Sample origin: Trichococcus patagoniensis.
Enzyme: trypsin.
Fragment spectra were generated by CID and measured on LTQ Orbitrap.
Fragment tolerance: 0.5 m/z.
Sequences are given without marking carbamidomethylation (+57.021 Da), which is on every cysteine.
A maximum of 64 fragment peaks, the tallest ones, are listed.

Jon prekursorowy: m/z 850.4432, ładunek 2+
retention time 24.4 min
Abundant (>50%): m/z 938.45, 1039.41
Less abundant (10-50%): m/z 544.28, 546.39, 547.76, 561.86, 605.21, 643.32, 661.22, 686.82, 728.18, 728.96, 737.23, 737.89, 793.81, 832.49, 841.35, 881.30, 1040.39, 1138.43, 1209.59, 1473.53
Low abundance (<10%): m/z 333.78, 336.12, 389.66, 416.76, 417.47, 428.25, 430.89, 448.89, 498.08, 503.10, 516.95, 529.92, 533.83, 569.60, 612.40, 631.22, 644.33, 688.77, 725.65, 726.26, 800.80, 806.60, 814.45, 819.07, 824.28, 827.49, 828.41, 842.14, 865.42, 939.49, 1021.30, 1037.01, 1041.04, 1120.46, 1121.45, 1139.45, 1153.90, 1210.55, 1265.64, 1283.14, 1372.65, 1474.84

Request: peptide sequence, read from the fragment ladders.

Precursor m/z 850.4432 at 2+ works out to 1698.872 Da neutral mass.

The y series is read from the C-terminus and starts from water plus a proton (19.018):
y ion 546.39: +527.37 = a gap (residues unknown)
y ion 824.28: +277.89 = a gap that fits D + Y, or F + M, or M + M(+15.99) (order open)
y ion 881.30: +57.02 = G
y ion 938.45: +57.15 = G
y ion 1039.41: +100.96 = T
y ion 1138.43: +99.02 = V
y ion 1209.59: +71.16 = A
y ion 1372.65: +163.06 = Y
y ion 1473.53: +100.88 = T
Step from the last y ion to MH+: 226.35 = a gap that fits E + P, or L/I + L/I (order open)

From these steps alone: [gap 226.35]TYAVTGG[gap 277.89][gap 527.37].

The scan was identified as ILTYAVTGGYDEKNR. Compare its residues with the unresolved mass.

226.35 Da is IL, whose residues add up to 226.168.
277.89 Da is YD, whose residues add up to 278.090.
527.37 Da is EKNR, whose residues add up to 527.282.
The whole peptide comes to 1698.858 Da, against 1698.872 measured.

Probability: 99%
Peak assignments: 546.39 -> y4+ | 824.28 -> y6+ | 881.30 -> y7+ | 938.45 -> y8+ | 1039.41 -> y9+ | 1138.43 -> y10+ | 1209.59 -> y11+ | 605.21 -> y11++ | 1372.65 -> y12+ | 686.82 -> y12++ | 1473.53 -> y13+ | 737.23 -> y13++ | 793.81 -> y14++ | 1120.46 -> y10-H2O+ | 544.28 -> b5-H2O+ | 643.32 -> b6-H2O+ | 1265.64 -> b12-H2O+ | 661.22 -> y5+ or b6+ | 841.35 -> parent-H2O++ | 644.33 -> b6-H2O+ 13C | 939.49 -> y8+ 13C | 1040.39 -> y9+ 13C | 1139.45 -> y10+ 13C | 1210.55 -> y11+ 13C